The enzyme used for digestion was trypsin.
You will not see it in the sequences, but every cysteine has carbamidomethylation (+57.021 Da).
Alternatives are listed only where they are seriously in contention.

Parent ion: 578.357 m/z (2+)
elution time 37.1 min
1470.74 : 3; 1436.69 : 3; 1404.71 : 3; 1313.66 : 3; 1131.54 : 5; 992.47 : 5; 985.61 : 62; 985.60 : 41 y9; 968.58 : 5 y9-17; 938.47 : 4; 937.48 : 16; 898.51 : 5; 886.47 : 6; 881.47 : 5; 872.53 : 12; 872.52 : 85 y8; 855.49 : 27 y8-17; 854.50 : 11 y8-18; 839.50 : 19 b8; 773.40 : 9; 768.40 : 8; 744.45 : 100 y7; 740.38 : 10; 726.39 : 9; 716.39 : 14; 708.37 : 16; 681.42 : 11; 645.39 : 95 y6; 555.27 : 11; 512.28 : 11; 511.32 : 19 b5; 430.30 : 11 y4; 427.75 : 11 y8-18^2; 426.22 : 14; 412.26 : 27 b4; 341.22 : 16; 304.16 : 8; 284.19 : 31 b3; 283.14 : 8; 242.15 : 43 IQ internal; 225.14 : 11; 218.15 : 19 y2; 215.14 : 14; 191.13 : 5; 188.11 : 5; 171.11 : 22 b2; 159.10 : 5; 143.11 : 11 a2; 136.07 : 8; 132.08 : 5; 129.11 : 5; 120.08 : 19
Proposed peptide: AVIQVSQIVAK
Assignment confidence: near certain, 99%
Formula: C52H94N14O15; Theoretical neutral mass: 1154.7023 Da; Bonds covered: 7 of 10; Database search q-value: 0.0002; Precursor neutral mass: 1154.699 Da